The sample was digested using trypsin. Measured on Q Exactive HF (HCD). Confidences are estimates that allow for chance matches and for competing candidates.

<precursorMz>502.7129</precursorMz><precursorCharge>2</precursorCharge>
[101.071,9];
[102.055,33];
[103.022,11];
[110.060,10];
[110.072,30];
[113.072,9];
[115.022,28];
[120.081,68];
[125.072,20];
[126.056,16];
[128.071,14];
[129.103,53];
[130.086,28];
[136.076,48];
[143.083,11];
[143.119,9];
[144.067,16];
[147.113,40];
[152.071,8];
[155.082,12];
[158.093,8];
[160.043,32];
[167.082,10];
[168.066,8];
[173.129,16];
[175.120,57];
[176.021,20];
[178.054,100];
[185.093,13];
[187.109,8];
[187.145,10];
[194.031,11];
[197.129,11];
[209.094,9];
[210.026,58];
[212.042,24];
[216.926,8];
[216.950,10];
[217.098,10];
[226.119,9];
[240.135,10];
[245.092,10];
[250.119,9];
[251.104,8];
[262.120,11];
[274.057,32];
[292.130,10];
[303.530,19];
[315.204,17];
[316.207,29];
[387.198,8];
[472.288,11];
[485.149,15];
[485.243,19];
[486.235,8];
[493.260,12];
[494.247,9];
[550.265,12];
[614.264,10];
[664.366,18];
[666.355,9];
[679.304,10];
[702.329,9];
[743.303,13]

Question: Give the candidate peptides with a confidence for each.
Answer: FNEYEM(ox)R (probable)

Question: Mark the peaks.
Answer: 175.12 y1 | 614.26 y4 | 743.30 y5 | 262.12 b2 | 158.09 y1-NH3 | 387.20 y3-CH4SO | 550.27 y4-CH4SO | 679.30 y5-CH4SO | 245.09 b2-NH3 | 102.06 imm(E) | 120.08 imm(F) | 136.08 imm(Y)

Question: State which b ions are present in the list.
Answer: b2.

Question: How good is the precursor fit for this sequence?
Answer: The calculated value is m/z 502.7107, and the resulting error is +4.3 ppm.

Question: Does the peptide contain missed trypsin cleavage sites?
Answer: Zero missed sites.